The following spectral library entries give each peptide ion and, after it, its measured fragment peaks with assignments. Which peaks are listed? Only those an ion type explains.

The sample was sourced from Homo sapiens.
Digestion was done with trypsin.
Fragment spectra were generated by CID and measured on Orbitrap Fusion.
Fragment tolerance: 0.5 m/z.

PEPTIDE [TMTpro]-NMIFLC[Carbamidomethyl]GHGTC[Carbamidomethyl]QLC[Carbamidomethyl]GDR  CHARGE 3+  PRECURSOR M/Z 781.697
776.08 <999> prec-18^3+
1066.44 <927> y_9
602.57 <645> y_10^2+
810.49 <595> b_4
767.53 <568> y_13^2+
663.44 <558> b_3
639.79 <540> b_8^2+
862.82 <514> b_12^2+
908.30 <513> y_7
923.48 <450> b_5
1140.53 <385> b_7
840.82 <357> y_14^2+
Assignment confidence: secure, 99%

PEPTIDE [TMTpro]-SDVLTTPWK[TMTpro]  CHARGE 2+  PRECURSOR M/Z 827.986
734.47 <999> y_3
818.75 <673> prec-18^2+
719.39 <595> b_4
451.34 <522> y_1
921.62 <510> b_6
903.52 <451> b_6-18
802.53 <405> b_5-18
1000.62 <396> b_7-18
735.58 <366> y_3 13C
820.52 <318> b_5
1049.57 <307> y_6
507.29 <260> b_2
936.61 <259> y_5
606.29 <254> b_3
Assignment confidence: secure, 99%